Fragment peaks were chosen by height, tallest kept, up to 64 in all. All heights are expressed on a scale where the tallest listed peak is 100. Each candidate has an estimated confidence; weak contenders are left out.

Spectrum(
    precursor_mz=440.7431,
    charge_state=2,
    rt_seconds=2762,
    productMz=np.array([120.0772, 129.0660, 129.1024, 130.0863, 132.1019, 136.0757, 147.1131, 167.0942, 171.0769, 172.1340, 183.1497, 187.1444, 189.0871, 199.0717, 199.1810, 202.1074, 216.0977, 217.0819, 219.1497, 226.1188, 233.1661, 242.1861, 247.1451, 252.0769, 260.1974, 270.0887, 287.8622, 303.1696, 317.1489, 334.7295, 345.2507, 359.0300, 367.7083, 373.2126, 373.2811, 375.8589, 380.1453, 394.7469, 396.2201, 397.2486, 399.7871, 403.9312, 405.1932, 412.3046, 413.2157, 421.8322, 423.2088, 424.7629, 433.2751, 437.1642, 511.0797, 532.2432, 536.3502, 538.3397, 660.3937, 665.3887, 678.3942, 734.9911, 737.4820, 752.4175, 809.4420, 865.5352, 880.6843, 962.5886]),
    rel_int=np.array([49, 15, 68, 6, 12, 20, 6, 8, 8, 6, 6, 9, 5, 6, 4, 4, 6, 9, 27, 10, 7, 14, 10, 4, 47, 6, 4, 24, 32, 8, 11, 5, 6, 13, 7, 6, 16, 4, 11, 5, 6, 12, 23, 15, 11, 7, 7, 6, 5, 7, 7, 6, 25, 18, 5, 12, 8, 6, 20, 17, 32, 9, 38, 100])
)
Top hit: AGSEYLKL - 0.95
Precursor mass error: +1.7 ppm; Explained intensity: 27%; Cleavages seen: 7 of 7; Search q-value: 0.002; Organism: Homo sapiens; Measured neutral mass: 879.472 Da; Residues the ladder does not order: none
Fragment annotation: 129.0660 b2 | 132.1019 y1 | 136.0757 immonium Y | 216.0977 b3 | 242.1861 y2-18 | 260.1974 y2 | 367.7083 y6-18^2 | 373.2811 y3 | 380.1453 internal-SEY | 396.2201 y7-18^2 | 437.1642 internal-GSEY | 536.3502 y4 | 665.3887 y5 | 752.4175 y6 | 809.4420 y7

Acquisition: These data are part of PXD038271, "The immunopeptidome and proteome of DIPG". The sample material stems from Homo sapiens. Sample details: strain: SU-DIPG35; material: cultured cells; health: diffuse intrinsic pontine glioma; medium: tumor stem medium; extract: HLA-A2 peptide pull-down (BB7.2); method: Q Exactive Plus, nanoLC-MS/MS DDA. No protease was added before measurement.